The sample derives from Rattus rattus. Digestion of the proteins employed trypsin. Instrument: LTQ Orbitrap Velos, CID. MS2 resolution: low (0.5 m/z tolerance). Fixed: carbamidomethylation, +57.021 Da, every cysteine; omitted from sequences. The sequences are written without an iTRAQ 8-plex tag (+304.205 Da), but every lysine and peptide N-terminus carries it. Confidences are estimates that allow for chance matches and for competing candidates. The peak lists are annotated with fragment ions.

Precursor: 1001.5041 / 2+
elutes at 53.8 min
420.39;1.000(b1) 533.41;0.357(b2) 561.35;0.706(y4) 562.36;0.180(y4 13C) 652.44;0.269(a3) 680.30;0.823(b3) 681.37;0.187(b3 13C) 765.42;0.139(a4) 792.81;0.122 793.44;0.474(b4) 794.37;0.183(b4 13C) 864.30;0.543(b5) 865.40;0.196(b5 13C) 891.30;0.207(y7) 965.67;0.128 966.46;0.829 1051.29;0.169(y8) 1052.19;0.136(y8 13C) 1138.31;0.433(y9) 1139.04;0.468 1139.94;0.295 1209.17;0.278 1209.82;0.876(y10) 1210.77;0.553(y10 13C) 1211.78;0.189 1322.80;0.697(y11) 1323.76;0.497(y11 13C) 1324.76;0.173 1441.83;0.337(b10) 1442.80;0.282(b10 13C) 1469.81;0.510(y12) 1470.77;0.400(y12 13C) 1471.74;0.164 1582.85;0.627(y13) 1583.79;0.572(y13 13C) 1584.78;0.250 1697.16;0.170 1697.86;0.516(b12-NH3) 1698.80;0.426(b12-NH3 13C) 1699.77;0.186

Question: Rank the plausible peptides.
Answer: DLFLASCSQDCLIR
P(correct): 0.99

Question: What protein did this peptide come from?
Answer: Elongator complex protein 2 (Elp2, Q496Z0, Rattus norvegicus), residues 221 to 234.

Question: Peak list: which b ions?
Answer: b1, b2, b3, b4, b5 and b10.

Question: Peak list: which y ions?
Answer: y4, y7, y8, y9, y10, y11, y12 and y13.